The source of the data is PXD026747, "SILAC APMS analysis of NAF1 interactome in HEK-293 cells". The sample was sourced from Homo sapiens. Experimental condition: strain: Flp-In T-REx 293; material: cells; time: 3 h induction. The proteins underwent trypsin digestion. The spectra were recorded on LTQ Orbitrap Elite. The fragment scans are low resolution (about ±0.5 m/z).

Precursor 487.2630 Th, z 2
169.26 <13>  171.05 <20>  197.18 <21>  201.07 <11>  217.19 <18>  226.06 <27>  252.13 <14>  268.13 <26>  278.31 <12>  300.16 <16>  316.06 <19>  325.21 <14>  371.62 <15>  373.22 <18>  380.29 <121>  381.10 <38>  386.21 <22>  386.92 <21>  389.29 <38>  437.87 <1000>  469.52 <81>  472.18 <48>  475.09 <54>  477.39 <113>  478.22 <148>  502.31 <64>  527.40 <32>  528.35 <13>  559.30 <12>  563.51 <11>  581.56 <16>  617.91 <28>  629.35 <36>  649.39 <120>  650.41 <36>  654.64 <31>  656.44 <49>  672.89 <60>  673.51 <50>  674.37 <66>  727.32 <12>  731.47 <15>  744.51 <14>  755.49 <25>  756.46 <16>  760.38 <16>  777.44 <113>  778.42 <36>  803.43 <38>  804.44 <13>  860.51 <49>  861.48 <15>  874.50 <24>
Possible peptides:
1. VPQFSFSR(+6) (near certain)
PTMs: a heavy SILAC label on R8
Calculated monoisotopic mass: 972.5124 Da
Mass error: -1.0 ppm
Cleavages seen: 5 of 7
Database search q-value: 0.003
Species: Homo sapiens
Fragment annotation:
197.18: b_2
268.13: y_2
380.29: y_6-H2O(2+)
389.29: y_6(2+)
437.87: y_7(2+)
472.18: b_4
478.22: precursor-H2O(2+)
502.31: y_4
649.39: y_5
650.41: y_5 iso1
777.44: y_6
778.42: y_6 iso1
874.50: y_7